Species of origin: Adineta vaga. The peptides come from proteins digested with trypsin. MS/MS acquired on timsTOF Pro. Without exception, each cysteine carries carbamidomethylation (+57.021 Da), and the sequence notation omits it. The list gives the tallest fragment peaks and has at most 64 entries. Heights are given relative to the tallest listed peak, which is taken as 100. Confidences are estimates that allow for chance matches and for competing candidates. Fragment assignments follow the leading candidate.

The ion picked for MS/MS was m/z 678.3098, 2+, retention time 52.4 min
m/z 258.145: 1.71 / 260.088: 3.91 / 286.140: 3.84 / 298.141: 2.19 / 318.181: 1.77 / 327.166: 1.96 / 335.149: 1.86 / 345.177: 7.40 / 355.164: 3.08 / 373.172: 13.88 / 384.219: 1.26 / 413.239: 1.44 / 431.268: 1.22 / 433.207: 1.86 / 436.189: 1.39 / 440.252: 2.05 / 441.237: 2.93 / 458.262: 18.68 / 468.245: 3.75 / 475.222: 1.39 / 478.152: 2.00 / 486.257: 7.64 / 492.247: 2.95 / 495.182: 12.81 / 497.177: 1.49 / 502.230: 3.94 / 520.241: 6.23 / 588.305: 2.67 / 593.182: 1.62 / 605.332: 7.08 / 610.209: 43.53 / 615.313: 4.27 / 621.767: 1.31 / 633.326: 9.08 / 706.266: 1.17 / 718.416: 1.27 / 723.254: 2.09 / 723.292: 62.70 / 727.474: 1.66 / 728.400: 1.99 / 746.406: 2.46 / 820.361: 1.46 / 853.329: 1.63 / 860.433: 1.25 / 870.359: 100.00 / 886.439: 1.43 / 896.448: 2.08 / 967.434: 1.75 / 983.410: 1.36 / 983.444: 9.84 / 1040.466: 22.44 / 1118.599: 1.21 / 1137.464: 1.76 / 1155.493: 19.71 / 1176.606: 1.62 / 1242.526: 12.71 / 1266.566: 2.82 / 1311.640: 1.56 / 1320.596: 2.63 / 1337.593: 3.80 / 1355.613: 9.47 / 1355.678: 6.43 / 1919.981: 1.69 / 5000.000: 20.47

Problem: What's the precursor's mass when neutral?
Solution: 1354.605 Da, the result of (m/z minus 1.00728) times 2.

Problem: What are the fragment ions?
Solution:
ion	m/z
y2+ +CR	335.149
y3+ +C	495.182
y4+ +D	610.209
y5+ +I	723.292
y6+ +F	870.359
y7+ +L	983.444
y8+ +G	1040.466
y9+ +D	1155.493
y10+ +S	1242.526
y10++	621.767
b4+	373.172
b5+ +L	486.257
b6+ +F	633.326
b7+ +I	746.406
y3-NH3+	478.152
y4-NH3+	593.182
y5-NH3+	706.266
y6-NH3+	853.329
b3-H2O+	298.141
b4-H2O+	355.164
b5-H2O+	468.245
b6-H2O+	615.313
b7-H2O+	728.400
a4+	345.177
a5+	458.262
a6+	605.332
a7+	718.416
precursor+	1355.613
internal SDG	260.088
internal DGL	286.140
internal GLF	318.181
internal GLFI	431.268
internal DGLF	433.207

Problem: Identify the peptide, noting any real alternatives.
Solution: LSDGLFIDCCR (very high, 99%)

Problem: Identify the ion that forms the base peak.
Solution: The ion at m/z 870.359 is y6+, corresponding to the last 6 residues (FIDCCR), charge 1+.

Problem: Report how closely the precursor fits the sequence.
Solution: Compared with the calculated m/z (678.3078), the error amounts to +3.0 ppm.

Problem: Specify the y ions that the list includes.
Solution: y2, y3, y4, y5, y6, y7, y8, y9 and y10.

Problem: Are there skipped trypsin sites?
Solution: Count: 0.